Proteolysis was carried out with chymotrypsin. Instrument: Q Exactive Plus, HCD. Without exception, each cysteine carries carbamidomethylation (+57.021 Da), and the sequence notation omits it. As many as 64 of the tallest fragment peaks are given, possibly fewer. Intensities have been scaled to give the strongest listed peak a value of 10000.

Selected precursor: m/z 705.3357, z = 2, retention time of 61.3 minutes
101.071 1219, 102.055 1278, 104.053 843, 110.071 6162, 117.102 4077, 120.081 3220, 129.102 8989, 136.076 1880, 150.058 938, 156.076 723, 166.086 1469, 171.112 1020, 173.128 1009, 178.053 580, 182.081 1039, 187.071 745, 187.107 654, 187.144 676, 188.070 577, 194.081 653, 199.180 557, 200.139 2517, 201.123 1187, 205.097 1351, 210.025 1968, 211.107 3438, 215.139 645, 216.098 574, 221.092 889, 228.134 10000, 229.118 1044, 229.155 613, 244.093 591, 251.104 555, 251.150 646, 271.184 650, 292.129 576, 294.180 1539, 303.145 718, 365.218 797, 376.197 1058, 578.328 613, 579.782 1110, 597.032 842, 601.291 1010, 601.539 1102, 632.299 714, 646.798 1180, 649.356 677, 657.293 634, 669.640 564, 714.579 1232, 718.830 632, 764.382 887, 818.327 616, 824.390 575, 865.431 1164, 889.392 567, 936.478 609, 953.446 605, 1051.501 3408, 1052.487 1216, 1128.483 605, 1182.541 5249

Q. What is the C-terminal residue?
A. Phenylalanine, i.e. F.

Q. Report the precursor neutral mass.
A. The neutral mass is 1408.657 Da, from (m/z − 1.00728) × 2.

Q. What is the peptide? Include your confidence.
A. VQMGETDANVAKF (90%)

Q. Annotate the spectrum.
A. 228.134: b2+, 1182.541: y11+, 211.107: b2-NH3+, 1051.501: y10+, 120.081: imm F, 200.139: a2+, 294.180: y2+, 166.086: y1+, 102.055: imm E, 101.071: imm Q, 646.798: y12-H2O++, 865.431: y8+, 104.053: imm M, 365.218: y3+, 578.328: y5+

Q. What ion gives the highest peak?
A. m/z 228.134 corresponds to b2+, i.e. the first 2 residues (VQ), charge 1+.

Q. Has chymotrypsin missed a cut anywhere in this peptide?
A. None present.

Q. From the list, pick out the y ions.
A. y1, y2, y3, y5, y8, y10 and y11.